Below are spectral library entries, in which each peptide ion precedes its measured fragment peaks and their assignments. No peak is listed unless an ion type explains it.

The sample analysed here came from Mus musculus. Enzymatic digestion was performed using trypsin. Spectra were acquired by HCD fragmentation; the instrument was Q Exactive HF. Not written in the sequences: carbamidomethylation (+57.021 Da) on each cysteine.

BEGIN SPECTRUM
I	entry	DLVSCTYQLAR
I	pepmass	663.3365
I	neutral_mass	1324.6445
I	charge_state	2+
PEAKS
[136.076 40] <imm. Y>
[158.093 12] <y(1)-NH3>
[175.119 56] <y(1)>
[201.124 100] <a(2)>
[229.119 43] <b(2)>
[246.157 9] <y(2)>
[359.240 7] <y(3)>
[393.175 6] <internal TYQ>
[650.360 12] <y(5)>
[751.411 11] <y(6)>
[911.441 20] <y(7)>
[998.474 56] <y(8)>
[1097.539 15] <y(9)>
END SPECTRUM
Estimated confidence: fairly confident, 90%

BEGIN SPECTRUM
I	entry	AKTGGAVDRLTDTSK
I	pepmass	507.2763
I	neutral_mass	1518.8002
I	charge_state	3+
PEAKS
[112.087 2] <imm. R-NH3>
[129.103 100] <y(1)-H2O>
[130.087 21] <y(1)-NH3>
[147.113 28] <y(1)>
[183.113 4] <b(2)-NH3>
[200.140 10] <b(2)>
[216.134 3] <y(2)-H2O>
[234.145 9] <y(2)>
[335.193 10] <y(3)>
[450.220 2] <y(4)>
[610.317 2] <y(12) 2+>
[660.843 3] <y(13) 2+>
[661.344 4] <y(13) 2+ M+1>
[935.482 2] <y(8)>
[1034.549 2] <y(9)>
END SPECTRUM
Estimated confidence: confident, 99%

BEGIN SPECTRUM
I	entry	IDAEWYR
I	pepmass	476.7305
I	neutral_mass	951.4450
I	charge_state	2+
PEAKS
[136.076 95] <imm. Y>
[158.093 24] <y(1)-NH3>
[159.092 82] <imm. W>
[175.119 100] <y(1)>
[201.124 43] <a(2)>
[229.119 33] <b(2)>
[321.156 22] <y(2)-NH3>
[507.237 13] <y(3)-NH3>
[524.262 53] <y(3)>
[724.343 75] <y(5)>
[839.368 64] <y(6)>
END SPECTRUM
Estimated confidence: fairly confident, 95%

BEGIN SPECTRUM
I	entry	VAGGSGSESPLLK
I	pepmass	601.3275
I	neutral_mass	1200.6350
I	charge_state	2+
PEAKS
[129.103 60] <y(1)-H2O>
[130.087 26] <y(1)-NH3>
[143.118 100] <a(2)>
[147.113 31] <y(1)>
[171.113 59] <b(2)>
[186.087 7] <internal AGG>
[228.134 17] <b(3)>
[260.197 27] <y(2)>
[298.176 9] <internal SPL>
[324.228 14] <internal PLL>
[354.177 5] <b(5)-H2O>
[411.260 7] <internal SPLL>
[427.219 7] <internal ESPL>
[470.334 92] <y(4)>
[539.354 9] <y(5)-H2O>
[557.367 46] <y(5)>
[668.399 9] <y(6)-H2O>
[686.409 18] <y(6)>
[773.441 20] <y(7)>
[830.463 36] <y(8)>
[917.495 13] <y(9)>
[974.516 11] <y(10)>
[1031.536 48] <y(11)>
[1102.573 23] <y(12)>
END SPECTRUM
Estimated confidence: confident, 99%

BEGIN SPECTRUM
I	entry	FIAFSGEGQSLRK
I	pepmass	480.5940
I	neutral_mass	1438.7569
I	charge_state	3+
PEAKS
[112.087 2] <imm. R-NH3>
[120.081 100] <imm. F>
[129.103 44] <y(1)-H2O>
[130.087 10] <y(1)-NH3>
[147.113 14] <y(1)>
[233.165 35] <a(2)>
[261.159 4] <b(2)>
[274.104 2] <internal SGE>
[503.330 6] <y(4)>
[590.313 2] <y(11) 2+>
[631.386 2] <y(5)>
[688.412 10] <y(6)>
[817.452 4] <y(7)>
[874.476 8] <y(8)>
[961.507 17] <y(9)>
END SPECTRUM
Estimated confidence: fairly confident, 95%

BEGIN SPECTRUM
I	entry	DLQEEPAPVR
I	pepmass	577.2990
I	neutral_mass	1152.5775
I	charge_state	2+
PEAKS
[141.103 5] <internal PA-CO>
[158.093 10] <y(1)-NH3>
[169.097 4] <internal PA>
[169.134 10] <internal PV-CO>
[175.119 33] <y(1)>
[197.129 6] <internal PV>
[201.124 72] <a(2)>
[229.118 11] <b(2)>
[240.098 10] <internal QE-H2O>
[257.162 3] <y(2)-NH3>
[258.109 10] <internal QE>
[339.168 4] <b(3)-H2O>
[354.214 16] <y(3)-NH3>
[357.178 7] <b(3)>
[369.141 4] <internal QEE-H2O>
[371.240 15] <y(3)>
[387.152 3] <internal QEE>
[442.278 5] <y(4)>
[522.304 6] <y(5)-NH3>
[539.331 100] <y(5)>
[650.363 7] <y(6)-H2O>
[668.374 19] <y(6)>
[779.405 7] <y(7)-H2O>
[797.417 25] <y(7)>
[908.450 8] <y(8)-NH3>
[925.475 5] <y(8)>
END SPECTRUM
Estimated confidence: confident, 99%